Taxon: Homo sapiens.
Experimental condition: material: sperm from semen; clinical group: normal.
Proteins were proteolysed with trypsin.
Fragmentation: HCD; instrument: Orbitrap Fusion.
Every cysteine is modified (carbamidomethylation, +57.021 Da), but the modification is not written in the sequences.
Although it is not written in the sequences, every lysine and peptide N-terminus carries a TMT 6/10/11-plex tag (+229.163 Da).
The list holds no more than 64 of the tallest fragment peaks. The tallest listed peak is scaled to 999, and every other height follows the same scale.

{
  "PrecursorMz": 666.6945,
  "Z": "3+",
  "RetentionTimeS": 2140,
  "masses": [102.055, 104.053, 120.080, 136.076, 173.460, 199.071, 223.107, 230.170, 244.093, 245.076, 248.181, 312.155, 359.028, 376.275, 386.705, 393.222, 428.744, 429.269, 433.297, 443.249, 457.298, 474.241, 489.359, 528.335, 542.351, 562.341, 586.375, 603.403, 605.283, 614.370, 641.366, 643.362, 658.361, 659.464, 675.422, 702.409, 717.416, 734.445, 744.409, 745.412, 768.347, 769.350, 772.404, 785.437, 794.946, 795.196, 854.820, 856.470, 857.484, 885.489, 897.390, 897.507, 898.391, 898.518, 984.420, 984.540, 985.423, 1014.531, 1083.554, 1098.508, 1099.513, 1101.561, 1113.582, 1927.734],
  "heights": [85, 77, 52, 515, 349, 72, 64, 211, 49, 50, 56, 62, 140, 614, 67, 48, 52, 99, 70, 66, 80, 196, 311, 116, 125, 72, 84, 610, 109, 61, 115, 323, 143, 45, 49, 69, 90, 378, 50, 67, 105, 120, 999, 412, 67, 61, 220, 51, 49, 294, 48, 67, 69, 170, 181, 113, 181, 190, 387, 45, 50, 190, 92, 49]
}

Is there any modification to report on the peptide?
No, nothing to report.

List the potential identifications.
NLADEIESYMNLK - 0.99

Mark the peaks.
376.275 -> y1; 489.359 -> y2; 603.403 -> y3; 734.445 -> y4; 897.507 -> y5; 984.540 -> y6; 1113.582 -> y7; 457.298 -> b2; 528.335 -> b3; 643.362 -> b4; 772.404 -> b5; 885.489 -> b6; 1014.531 -> b7; 1101.561 -> b8; 586.375 -> y3-NH3; 717.416 -> y4-NH3; 1083.554 -> b8-H2O; 744.409 -> a5; 245.076 -> int. DE; 102.055 -> E immonium; 104.053 -> M immonium; 136.076 -> Y immonium; 230.170 -> cleaved tag

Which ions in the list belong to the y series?
y1, y2, y3, y4, y5, y6 and y7.

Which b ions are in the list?
b2, b3, b4, b5, b6, b7 and b8.

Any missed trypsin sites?
There are none.